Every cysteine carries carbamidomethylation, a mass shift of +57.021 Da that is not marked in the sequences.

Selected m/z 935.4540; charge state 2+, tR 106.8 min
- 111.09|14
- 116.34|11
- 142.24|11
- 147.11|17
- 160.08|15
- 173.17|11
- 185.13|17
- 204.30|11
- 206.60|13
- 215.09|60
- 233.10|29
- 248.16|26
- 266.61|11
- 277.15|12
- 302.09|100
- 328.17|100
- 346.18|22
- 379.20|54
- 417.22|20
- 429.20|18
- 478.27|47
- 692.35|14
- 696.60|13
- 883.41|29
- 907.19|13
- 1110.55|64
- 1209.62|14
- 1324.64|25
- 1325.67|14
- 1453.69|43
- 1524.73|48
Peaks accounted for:
147.11: y1 +K
248.16: y2 +T
379.20: y3 +M
478.27: y4 +V
883.41: y7 +EEF
1110.55: y9 +NL
1209.62: y10 +V
1324.64: y11 +D
1453.69: y12 +E
1524.73: y13 +A
233.10: b2 +MT
346.18: b3 +L
417.22: b4 +A
215.09: b2-18
328.17: b3-18
185.13: LA internal
429.20: LAED internal
Proposed sequence: MTLAEDVNLEEFVMTK
How sure: 0.99
Modified residues: none
Calculated mass: 1868.8900 Da
Error: +1.8 ppm
Share of listed intensity explained: 71%
Backbone bonds with an ion: 11 of 15
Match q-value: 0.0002
Order not shown by the fragments: M1-T2, N8-L9, E10-F12

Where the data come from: Derived from Arabidopsis thaliana. The sample: strain: Columbia-0; genotype: wild type. The proteins had been digested by trypsin. Mass spectrometer Q Exactive HF, fragmentation HCD.